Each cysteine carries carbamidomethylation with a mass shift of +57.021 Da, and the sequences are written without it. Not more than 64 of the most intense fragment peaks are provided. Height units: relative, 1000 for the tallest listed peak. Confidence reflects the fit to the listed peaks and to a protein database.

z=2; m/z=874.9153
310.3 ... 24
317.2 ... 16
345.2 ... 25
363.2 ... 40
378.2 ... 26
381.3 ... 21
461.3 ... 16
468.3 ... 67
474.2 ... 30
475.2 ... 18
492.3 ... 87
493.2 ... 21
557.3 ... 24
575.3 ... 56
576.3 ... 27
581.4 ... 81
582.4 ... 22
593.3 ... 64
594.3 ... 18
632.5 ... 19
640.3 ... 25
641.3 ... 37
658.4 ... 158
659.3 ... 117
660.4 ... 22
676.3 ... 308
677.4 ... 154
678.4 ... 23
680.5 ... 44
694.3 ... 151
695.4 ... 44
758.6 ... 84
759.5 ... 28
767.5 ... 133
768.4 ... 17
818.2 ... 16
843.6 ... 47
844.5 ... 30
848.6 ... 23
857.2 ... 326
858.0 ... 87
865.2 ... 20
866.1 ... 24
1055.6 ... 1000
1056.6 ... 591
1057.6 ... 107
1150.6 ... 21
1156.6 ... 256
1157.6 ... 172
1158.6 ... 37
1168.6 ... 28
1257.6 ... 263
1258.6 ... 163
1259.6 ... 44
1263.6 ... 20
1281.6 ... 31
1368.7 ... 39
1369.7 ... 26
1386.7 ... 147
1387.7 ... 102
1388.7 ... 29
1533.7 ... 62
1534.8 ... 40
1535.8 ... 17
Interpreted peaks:
310.3	y2
345.2	b3-H2O
381.3	y3
468.3	y4
474.2	b4-H2O
492.3	b4
493.2	b4 iso1
575.3	b5-H2O
581.4	y5
582.4	y5 iso1
593.3	b5
594.3	b5 iso1
676.3	b6-H2O
680.5	y6
694.3	b6
695.4	b6 iso1
758.6	y13-H2O^2
767.5	y13^2
843.6	y7
844.5	y7 iso1
866.1	precursor-H2O^2
1055.6	y9
1056.6	y9 iso1
1150.6	b10-H2O
1156.6	y10
1157.6	y10 iso1
1168.6	b10
1257.6	y11
1258.6	y11 iso1
1263.6	b11-H2O
1281.6	b11
1386.7	y12
1387.7	y12 iso1
1533.7	y13
1534.8	y13 iso1
Best candidate: NTFETTPDYVLSAYK, probability 0.99
PTMs: none | Molecular formula: C80H117N17O27 | Precursor mass error: -8.2 ppm | Matched intensity: 74% | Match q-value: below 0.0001 | Precursor neutral mass: 1747.816 Da

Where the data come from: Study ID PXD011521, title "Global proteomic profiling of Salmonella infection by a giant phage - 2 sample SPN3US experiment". Digestion: trypsin. Tandem mass spectra were obtained on LTQ Orbitrap Velos. MS2 resolution: low (0.5 m/z tolerance).